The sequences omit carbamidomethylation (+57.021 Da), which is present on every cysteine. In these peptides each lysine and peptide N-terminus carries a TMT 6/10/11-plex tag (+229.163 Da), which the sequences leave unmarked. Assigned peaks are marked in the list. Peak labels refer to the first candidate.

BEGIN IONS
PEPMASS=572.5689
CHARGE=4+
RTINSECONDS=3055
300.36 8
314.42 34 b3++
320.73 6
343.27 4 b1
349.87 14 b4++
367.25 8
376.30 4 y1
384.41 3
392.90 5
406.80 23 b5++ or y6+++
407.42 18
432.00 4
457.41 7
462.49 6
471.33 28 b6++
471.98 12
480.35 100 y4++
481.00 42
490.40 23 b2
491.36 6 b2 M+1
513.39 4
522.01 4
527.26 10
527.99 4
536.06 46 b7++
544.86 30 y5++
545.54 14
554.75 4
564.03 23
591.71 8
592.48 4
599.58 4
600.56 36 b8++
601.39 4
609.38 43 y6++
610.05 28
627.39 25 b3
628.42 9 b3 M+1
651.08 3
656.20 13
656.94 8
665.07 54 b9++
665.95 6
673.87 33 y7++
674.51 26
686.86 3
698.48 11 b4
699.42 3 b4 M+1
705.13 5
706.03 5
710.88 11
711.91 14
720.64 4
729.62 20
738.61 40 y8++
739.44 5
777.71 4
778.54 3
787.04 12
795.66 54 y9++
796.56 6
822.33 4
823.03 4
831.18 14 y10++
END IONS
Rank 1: LFHANEEEEPEKK
Probability: 99%
Other possibilities: none
Theoretical neutral mass: 2286.2464 Da | Precursor error: +0.0 ppm | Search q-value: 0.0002 | Species: Homo sapiens | Neutral mass: 2286.246 Da | Residues whose order the peaks leave open: P10-K12

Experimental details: Derived from Homo sapiens. Enzymatic digestion was performed using trypsin. MS instrument: Orbitrap Fusion Lumos | fragmentation: CID. MS2 resolution: low (0.5 m/z tolerance).